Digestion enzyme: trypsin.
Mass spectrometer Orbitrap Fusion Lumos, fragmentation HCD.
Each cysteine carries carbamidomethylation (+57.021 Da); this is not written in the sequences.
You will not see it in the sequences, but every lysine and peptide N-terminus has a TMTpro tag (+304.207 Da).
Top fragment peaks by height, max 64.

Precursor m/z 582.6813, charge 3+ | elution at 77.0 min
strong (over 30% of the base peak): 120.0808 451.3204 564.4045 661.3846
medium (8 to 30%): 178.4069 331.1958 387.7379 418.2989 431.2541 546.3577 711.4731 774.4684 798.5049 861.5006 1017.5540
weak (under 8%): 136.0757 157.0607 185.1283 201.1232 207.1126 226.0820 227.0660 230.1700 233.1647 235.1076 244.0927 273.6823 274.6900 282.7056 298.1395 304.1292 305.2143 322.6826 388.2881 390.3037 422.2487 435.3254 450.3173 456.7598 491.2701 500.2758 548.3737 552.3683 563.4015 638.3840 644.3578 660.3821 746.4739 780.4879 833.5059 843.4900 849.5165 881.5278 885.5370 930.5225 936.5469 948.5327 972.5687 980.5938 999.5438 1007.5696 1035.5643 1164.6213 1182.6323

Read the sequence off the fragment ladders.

With m/z 582.6813 and charge 3+, the precursor has a neutral mass of 1745.022 Da.

In the y series, reading runs from the C-terminus and begins at water plus a proton (19.018):
y1 451.3204: +432.3026 = K(+304.21)
y2 564.4045: +113.0841 = L/I
y3 711.4731: +147.0686 = F
y4 798.5049: +87.0318 = S
y5 885.5370: +87.0321 = S
y6 972.5687: +87.0317 = S
From: last y ion; to: whole peptide (MH+); difference: 773.46 = unidentified residues

b ladder (N-terminus first), start = proton (1.007):
b1 418.2989: +417.2916 = L/I with the terminal +304.21
b2 546.3577: +128.0588 = Q
b3 661.3846: +115.0269 = D
b4 774.4684: +113.0838 = L/I
b5 861.5006: +87.0322 = S
b6 948.5327: +87.0321 = S
b7 1035.5643: +87.0316 = S
b8 1182.6323: +147.0680 = F
What remains between the final b ion and the whole peptide (MH+, less water)? 545.39 = a gap (could be K(+304.21) + L/I, in either order)

The spectrum matches LQDLSSSFLK, whose calculated mass is 1745.022 Da. The masses do not tell L from I, so that choice is not read from the ladders.

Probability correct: 99%
Interpreted peaks: imm F at 120.0808, internal LS at 201.1232, internal SF-CO at 207.1126, internal SF at 235.1076, internal QD at 244.0927, y2(2+) at 282.7056, intact tag at 305.2143, a1 at 390.3037, b1 at 418.2989, y1 at 451.3204, b2 at 546.3577, y2 at 564.4045, b3-NH3 at 644.3578, b3 at 661.3846, y3 at 711.4731, a4 at 746.4739, b4 at 774.4684, y4-H2O at 780.4879, y4 at 798.5049, a5 at 833.5059, b5-H2O at 843.4900, b5 at 861.5006, y5 at 885.5370, b6-H2O at 930.5225, b6 at 948.5327, y6 at 972.5687, a7 at 1007.5696, b7-H2O at 1017.5540, b7 at 1035.5643, b8-H2O at 1164.6213, b8 at 1182.6323